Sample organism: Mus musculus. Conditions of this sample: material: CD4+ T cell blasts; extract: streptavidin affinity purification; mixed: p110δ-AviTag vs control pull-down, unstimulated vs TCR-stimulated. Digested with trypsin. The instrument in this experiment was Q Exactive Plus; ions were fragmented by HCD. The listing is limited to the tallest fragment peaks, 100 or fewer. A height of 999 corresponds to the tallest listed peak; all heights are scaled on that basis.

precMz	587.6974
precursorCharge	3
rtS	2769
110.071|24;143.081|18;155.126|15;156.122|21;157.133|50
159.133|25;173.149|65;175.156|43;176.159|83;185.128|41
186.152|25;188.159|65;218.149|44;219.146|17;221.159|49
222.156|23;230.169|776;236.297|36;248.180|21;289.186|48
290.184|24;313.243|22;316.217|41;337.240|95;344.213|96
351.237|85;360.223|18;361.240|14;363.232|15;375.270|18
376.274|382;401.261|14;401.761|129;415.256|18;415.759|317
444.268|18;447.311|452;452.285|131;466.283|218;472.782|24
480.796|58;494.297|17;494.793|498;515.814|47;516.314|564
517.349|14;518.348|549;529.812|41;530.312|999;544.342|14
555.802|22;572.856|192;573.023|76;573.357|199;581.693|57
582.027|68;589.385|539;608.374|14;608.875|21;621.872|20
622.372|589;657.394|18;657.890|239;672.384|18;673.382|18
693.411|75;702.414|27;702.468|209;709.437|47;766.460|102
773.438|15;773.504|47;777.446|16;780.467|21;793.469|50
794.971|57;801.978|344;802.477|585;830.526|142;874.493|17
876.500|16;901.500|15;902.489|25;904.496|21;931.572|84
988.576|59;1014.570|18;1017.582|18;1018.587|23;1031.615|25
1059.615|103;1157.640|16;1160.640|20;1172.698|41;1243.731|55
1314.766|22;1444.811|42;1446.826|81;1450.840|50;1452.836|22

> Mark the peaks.
internal AA (143.08), internal AL-CO (157.13), internal AL (185.13), intact tag (230.17), a1 (316.22), b1 (344.21), b2^2+ (351.24), y1 (376.27), b3^2+ (415.76), y2 (447.31), b4^2+ (466.28), b5^2+ (494.79), y3 (518.35), b6^2+ (530.31), p-H2O^3+ (581.69), p-NH3^3+ (582.03), y4 (589.39), b8^2+ (622.37), b9^2+ (657.89), b10^2+ (693.41), y5 (702.47), y10^2+ (709.44), y6 (773.50), b5 (988.58), a6 (1031.62), b6 (1059.62), b7 (1172.70), b8 (1243.73), b9 (1314.77)

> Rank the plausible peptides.
(tmt)-NK(tmt)ETGALAAAK(tmt) [near certain]

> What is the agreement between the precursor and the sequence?
The calculated m/z equals 587.6994; accordingly, the error equals -3.5 ppm.

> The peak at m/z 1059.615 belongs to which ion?
You are looking at b6 at m/z 1059.615, which corresponds to the first 6 residues (NKETGA), charge 1+.